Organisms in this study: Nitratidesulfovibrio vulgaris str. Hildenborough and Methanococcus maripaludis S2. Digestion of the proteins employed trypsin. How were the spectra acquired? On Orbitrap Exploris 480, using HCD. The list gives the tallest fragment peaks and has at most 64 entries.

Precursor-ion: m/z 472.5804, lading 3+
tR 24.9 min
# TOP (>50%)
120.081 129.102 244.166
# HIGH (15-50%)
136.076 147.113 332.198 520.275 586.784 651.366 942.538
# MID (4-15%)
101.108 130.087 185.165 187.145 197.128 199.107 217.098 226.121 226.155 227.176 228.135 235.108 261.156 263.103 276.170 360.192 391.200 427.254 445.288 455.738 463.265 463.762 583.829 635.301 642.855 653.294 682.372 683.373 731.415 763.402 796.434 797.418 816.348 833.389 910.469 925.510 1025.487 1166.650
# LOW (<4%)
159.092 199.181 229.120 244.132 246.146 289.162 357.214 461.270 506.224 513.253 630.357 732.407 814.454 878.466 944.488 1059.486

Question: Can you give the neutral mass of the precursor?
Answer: Applying (m/z − 1.00728) × 3 yields 1414.719 Da.

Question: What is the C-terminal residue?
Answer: Residue: lysine (K).

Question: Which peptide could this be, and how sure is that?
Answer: FDFKDYKIDPK 99%

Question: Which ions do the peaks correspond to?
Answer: 101.108 = imm. K, 120.081 = imm. F, 129.102 = y1-H2O, 130.087 = y1-NH3, 136.076 = imm. Y, 147.113 = y1, 226.155 = y2-H2O, 229.120 = internal ID, 235.108 = a2, 244.166 = y2, 263.103 = b2, 276.170 = internal FK, 357.214 = internal KID, 391.200 = internal DFK, 506.224 = internal DFKD, 520.275 = internal DYKI, 586.784 = b9(2+), 653.294 = b5, 878.466 = y7

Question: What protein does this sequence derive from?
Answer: Indolepyruvate oxidoreductase subunit IorA (iorA2, Q6LZB6, Methanococcus maripaludis), residues 518 to 528.

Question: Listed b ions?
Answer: b2, b5 and b9.

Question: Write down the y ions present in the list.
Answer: y1, y2 and y7.